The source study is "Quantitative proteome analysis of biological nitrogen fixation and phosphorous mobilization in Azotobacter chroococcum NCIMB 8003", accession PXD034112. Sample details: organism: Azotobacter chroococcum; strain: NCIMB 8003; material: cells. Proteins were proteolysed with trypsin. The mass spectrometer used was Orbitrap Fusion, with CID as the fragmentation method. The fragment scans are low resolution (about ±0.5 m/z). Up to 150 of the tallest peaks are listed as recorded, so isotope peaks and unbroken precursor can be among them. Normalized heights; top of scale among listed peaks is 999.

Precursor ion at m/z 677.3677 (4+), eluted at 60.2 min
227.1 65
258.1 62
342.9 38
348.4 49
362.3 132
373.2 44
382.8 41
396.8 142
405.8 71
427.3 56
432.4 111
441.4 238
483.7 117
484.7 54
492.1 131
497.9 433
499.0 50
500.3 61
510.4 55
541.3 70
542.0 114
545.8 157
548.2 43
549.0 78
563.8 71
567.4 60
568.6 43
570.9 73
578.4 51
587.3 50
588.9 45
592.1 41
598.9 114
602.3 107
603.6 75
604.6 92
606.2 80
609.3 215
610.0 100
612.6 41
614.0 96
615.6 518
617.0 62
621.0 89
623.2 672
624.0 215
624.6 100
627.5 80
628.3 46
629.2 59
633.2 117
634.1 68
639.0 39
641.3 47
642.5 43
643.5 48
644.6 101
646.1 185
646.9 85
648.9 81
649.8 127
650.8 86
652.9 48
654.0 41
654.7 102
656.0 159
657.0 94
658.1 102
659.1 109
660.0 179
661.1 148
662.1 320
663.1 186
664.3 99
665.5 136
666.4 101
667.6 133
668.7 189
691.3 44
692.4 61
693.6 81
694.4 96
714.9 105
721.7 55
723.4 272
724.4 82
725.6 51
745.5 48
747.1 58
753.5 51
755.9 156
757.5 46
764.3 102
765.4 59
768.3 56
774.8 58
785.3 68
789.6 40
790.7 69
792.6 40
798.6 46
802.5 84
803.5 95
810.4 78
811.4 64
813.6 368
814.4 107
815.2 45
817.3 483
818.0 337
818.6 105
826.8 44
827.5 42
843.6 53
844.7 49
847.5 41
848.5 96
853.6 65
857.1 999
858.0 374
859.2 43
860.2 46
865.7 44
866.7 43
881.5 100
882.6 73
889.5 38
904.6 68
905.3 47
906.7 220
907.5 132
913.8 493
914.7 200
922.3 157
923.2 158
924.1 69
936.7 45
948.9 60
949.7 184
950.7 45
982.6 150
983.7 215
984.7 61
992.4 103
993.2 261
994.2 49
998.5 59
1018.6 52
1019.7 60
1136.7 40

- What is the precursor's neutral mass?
  Neutral mass: 2705.442 Da; formula: (m/z − 1.00728) × 4.

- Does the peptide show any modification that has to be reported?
  Yes. Modification(s): oxidation on M16.

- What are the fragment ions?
  b12++	598.9
y17+++	662.1
y12++	755.9
y13++	813.6
b16++ or y14++	857.1
y15++	913.8
y17++	992.4
y8+	993.2

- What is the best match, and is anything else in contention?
  * ARLPEGVSALSDEQLM[+15.9949]QLKNTYVK (0.99)